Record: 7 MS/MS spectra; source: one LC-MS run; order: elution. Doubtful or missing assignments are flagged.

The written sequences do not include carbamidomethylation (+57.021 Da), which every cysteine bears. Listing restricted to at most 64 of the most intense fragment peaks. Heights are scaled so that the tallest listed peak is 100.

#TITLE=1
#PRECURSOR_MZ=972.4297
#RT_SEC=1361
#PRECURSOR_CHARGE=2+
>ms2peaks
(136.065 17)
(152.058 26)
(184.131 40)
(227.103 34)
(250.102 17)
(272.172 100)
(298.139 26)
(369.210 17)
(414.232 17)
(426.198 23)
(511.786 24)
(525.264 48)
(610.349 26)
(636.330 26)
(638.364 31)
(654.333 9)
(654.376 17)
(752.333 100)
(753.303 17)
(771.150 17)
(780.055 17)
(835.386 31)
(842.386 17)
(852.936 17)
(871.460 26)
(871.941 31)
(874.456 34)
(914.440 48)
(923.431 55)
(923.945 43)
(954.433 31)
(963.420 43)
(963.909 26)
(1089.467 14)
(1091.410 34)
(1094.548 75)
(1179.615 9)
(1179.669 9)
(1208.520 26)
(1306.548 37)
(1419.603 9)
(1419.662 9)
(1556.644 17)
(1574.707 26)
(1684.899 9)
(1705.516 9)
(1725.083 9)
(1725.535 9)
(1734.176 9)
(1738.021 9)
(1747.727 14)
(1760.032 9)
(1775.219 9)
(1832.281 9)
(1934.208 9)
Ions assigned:
272.172: y2 +PR
752.333: y6
1091.410: y9 +SAT[Phospho]
1419.603: y12 +ITN
1747.727: y15 +EAQ
525.264: b5
835.386: y7-H3PO4
1208.520: y11-H3PO4
1094.548: b11-H3PO4
1574.707: b15-H3PO4
923.431: p-H3PO4++
963.420: p-H2O++
963.909: p-NH3++
227.103: PE internal
298.139: PEA internal
414.232: AQIT internal
426.198: PEAQ internal
Best match: VPEAQITNSAT[Phospho]PTTT[Phospho]PR
Conf.: possible, 40%
Close rivals: VPEAQITNS[Phospho]ATPTTT[Phospho]PR - unlikely, 30%; VPEAQIT[Phospho]NSATPTTT[Phospho]PR - unlikely, 5%; other - unlikely, 25%
Localization is not certain.

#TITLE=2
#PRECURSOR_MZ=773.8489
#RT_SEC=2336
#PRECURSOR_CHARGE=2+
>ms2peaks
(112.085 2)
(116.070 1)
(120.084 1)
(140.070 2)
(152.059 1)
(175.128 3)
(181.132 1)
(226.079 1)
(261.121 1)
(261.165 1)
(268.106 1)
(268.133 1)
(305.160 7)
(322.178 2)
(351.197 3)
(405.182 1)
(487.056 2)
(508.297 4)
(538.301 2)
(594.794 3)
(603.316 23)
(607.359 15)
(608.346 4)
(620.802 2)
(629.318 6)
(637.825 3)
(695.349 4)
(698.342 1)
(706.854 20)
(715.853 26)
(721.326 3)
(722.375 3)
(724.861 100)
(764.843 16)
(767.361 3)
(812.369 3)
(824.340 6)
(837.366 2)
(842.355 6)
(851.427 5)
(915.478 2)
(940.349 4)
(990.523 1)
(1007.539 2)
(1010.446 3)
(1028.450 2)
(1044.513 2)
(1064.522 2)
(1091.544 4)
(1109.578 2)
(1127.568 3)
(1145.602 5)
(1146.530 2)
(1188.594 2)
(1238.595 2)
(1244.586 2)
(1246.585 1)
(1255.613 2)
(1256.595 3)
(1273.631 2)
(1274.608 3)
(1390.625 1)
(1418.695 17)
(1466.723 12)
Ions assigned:
508.297: y4
607.359: y5 +V
722.375: y6 +D
851.427: y7 +E
1007.539: y8 +R
603.316: y10++ +PT
940.349: b8
305.160: y2-NH3
1091.544: y9-NH3
1188.594: y10-NH3
594.794: y10-NH3++
637.825: y11-H3PO4++
721.326: y12-H2O++
842.355: b8-H3PO4
1028.450: b10-H3PO4
1274.608: b12-H3PO4
724.861: p-H3PO4++
764.843: p-H2O++
120.084: imm. F
Best match: SSS[Phospho]PTREDVSVFR
Conf.: probable, 85%
Close rivals: S[Phospho]SSPTREDVSVFR - unlikely, 10%
Localization is not certain.
Elemental formula: C61H100N19O26P | Monoisotopic mass: 1545.6825 Da | Cleavages seen: 6 of 12 | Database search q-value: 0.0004

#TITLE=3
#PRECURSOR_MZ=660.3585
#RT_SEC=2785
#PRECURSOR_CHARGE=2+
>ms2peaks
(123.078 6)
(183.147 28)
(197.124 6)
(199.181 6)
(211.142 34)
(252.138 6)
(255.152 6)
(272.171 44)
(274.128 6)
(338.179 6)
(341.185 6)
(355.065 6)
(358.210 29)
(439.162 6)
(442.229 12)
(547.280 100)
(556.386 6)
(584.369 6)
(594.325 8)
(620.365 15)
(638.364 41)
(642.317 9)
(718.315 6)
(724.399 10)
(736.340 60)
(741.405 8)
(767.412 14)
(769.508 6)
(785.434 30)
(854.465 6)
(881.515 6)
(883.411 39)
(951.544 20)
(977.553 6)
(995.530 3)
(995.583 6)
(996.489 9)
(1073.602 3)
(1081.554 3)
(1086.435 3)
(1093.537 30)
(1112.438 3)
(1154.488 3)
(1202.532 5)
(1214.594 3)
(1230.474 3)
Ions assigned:
272.171: y2 +PR
439.162: y3 +S[Phospho]
736.340: y6 +PVT
883.411: y7 +F
996.489: y8 +L
1093.537: y9 +P
547.280: y9++
638.364: y6-H3PO4
718.315: y6-H2O
785.434: y7-H3PO4
995.583: y9-H3PO4
199.181: a2
183.147: LP-CO internal
211.142: LP internal
358.210: PLF internal
Best match: LLPLFPVTS[Phospho]PR
Conf.: confident, 98%
Close rivals: -
Elemental formula: C60H99N14O17P | Monoisotopic mass: 1318.7050 Da | Cleavages seen: 6 of 10 | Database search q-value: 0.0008

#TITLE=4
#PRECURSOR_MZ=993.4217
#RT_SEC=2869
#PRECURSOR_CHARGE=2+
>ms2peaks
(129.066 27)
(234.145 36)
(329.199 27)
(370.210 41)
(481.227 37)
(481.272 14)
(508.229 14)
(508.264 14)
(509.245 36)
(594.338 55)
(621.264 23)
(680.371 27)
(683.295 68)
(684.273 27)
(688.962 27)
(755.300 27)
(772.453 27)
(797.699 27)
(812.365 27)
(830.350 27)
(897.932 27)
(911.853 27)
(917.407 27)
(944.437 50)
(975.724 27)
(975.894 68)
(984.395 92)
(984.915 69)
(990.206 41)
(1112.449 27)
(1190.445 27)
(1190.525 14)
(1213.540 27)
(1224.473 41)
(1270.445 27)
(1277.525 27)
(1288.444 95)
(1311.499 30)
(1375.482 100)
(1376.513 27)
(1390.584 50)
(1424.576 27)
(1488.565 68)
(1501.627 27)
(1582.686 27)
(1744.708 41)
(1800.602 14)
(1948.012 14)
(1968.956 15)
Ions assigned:
234.145: y2 +SK
509.245: y4 +QM[Oxidation]
683.295: y6 +SS
917.407: y8 +SF
1288.444: y11 +GS[Phospho]M[Oxidation]
1375.482: y12 +S
1488.565: y13 +L
1744.708: y16 +GAQ
370.210: b4
1390.584: b13
812.365: y7-H2O
1270.445: y11-H2O
1277.525: y12-H3PO4
1311.499: y12-CH4SO
1424.576: y13-CH4SO
680.371: b7-H2O
944.437: p-H3PO4++
984.915: p-NH3++
129.066: GA internal
Best match: QLGAQLSGS[Phospho]M[Oxidation]SFSSQM[Oxidation]SK
Conf.: possible, 50%
Close rivals: QLGAQLSGSM[Oxidation]SFSS[Phospho]QM[Oxidation]SK - unlikely, 35%; QLGAQLSGSM[Oxidation]S[Phospho]FSSQM[Oxidation]SK - unlikely, 5%
Localization is not certain.

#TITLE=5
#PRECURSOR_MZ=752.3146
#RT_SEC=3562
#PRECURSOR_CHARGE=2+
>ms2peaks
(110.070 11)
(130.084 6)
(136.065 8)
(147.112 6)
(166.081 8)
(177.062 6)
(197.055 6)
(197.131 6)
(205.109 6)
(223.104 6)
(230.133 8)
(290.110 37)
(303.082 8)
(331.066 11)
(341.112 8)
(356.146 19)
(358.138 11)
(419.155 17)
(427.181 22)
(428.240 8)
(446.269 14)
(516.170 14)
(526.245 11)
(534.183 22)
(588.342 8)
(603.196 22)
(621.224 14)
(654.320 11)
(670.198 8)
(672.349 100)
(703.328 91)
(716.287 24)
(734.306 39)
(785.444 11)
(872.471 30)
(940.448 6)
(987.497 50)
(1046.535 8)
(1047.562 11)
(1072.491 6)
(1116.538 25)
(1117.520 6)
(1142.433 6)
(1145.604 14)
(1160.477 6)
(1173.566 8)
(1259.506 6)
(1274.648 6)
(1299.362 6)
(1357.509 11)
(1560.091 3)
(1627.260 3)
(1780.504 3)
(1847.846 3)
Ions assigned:
147.112: y1 +K
446.269: y4 +EAV
672.349: y6 +PE
785.444: y7 +L
872.471: y8 +S
987.497: y9 +D
1116.538: y10 +E
1173.566: y11 +G
331.066: b2 +S[Phospho]Y
1357.509: b12
130.084: y1-NH3
290.110: b3-H3PO4
419.155: b4-H3PO4
534.183: b5-H3PO4
621.224: b6-H3PO4
734.306: b7-H3PO4
1160.477: b11-H3PO4
703.328: p-H3PO4++
356.146: PEE internal
427.181: PEEA internal
Best match: S[Phospho]YGEDSLPEEAVK
Conf.: confident, 99%
Close rivals: -
Elemental formula: C61H95N14O28P | Monoisotopic mass: 1502.6178 Da | Cleavages seen: 8 of 12 | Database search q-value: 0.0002

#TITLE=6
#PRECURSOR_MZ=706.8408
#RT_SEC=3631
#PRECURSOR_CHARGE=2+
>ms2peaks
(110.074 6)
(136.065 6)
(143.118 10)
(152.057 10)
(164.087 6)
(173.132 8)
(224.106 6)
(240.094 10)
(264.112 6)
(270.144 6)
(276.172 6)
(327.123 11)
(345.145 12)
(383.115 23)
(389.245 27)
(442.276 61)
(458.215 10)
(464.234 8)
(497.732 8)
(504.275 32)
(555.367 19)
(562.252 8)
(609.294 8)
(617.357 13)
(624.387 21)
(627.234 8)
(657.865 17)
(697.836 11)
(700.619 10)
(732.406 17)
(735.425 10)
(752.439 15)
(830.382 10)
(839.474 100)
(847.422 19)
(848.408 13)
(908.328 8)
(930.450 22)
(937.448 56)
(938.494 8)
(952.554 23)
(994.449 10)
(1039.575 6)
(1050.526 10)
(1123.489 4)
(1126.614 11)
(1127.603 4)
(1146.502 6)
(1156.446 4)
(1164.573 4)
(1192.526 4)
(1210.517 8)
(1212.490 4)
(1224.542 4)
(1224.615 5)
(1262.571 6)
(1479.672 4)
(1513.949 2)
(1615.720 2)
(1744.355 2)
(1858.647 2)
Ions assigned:
442.276: y4
555.367: y5 +L
937.448: y8 +SQS[Phospho]
1050.526: y9 +I
1224.615: y11 +SS
624.387: y6-H3PO4
752.439: y7-H3PO4
839.474: y8-H3PO4
952.554: y9-H3PO4
1039.575: y10-H3PO4
1126.614: y11-H3PO4
345.145: b4-H2O
657.865: p-H3PO4++
697.836: p-H2O++
Best match: TSSSISQS[Phospho]LPLGR
Conf.: confident, 99%
Close rivals: -
Elemental formula: C55H98N17O24P | Monoisotopic mass: 1411.6708 Da | Cleavages seen: 5 of 12

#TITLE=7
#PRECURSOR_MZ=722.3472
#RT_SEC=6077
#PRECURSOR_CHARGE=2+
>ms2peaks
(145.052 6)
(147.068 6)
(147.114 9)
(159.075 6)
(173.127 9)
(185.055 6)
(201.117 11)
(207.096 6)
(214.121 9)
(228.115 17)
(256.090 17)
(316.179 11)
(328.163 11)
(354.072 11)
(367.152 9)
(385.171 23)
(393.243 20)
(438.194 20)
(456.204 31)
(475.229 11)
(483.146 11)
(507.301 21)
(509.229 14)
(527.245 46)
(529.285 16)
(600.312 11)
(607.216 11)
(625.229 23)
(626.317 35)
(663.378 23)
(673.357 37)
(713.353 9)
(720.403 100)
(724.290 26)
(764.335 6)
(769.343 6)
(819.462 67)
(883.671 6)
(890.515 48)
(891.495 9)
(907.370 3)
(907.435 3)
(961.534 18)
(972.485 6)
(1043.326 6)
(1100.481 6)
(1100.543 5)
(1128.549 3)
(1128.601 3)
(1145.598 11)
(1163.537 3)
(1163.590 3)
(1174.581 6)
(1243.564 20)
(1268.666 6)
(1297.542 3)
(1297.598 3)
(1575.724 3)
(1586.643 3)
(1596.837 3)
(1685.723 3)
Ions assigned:
147.114: y1 +K
393.243: y3 +FV
507.301: y4 +N
663.378: y6 +GV
720.403: y7 +G
819.462: y8 +V
890.515: y9 +A
961.534: y10 +A
1243.564: y12 +S[Phospho]D
483.146: b4
625.229: b6 +AA
724.290: b7 +V
1297.598: b13
1145.598: y12-H3PO4
385.171: b4-H3PO4
456.204: b5-H3PO4
527.245: b6-H3PO4
607.216: b6-H2O
626.317: b7-H3PO4
1100.543: b12-H3PO4
173.127: a2
673.357: p-H3PO4++
713.353: p-H2O++
328.163: GGVN internal
354.072: S[Phospho]DA internal
Best match: SIS[Phospho]DAAVGGVNFVK
Conf.: probable, 90%
Close rivals: S[Phospho]ISDAAVGGVNFVK - unlikely, 10%
Localization is not certain.
Elemental formula: C60H99N16O23P | Monoisotopic mass: 1442.6807 Da | Cleavages seen: 9 of 13 | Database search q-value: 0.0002

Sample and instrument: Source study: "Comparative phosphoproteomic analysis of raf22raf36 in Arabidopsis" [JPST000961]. Organism(s): Arabidopsis thaliana. Phosphopeptide-enriched protein digests from Arabidopsis plants analysed by LC-MS/MS on a TripleTOF 5600. Digestion: trypsin. MS instrument: TripleTOF 5600.